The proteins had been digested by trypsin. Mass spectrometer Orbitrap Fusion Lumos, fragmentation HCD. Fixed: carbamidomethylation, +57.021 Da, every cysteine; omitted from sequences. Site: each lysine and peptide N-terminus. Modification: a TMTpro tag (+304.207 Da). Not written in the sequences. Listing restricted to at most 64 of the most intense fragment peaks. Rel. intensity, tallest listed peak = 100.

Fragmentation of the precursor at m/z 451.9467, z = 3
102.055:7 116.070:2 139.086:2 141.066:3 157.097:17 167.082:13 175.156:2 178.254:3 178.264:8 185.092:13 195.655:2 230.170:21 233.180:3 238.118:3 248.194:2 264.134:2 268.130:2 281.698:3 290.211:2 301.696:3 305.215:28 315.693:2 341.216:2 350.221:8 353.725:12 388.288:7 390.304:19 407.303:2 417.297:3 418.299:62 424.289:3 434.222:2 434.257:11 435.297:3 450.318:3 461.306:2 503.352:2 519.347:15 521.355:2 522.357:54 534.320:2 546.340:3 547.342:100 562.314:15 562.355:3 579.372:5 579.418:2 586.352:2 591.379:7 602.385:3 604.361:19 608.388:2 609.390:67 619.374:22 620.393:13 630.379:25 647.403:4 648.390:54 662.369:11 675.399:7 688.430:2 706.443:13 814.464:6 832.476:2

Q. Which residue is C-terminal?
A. K, that is, lysine.

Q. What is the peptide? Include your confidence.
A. LETPSAK [almost certain]

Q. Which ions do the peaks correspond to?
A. 547.342: b2, 609.390: y3, 418.299: b1, 648.390: b3, 522.357: y2, 305.215: tag ion, 630.379: b3-H2O, 390.304: a1, 157.097: int(PS-CO), 519.347: a2, 167.082: int(PS-H2O), 185.092: int(PS), 706.443: y4, 620.393: a3, 353.725: y4++, 102.055: imm E, 591.379: y3-H2O, 814.464: b5-H2O, 688.430: y4-H2O, 832.476: b5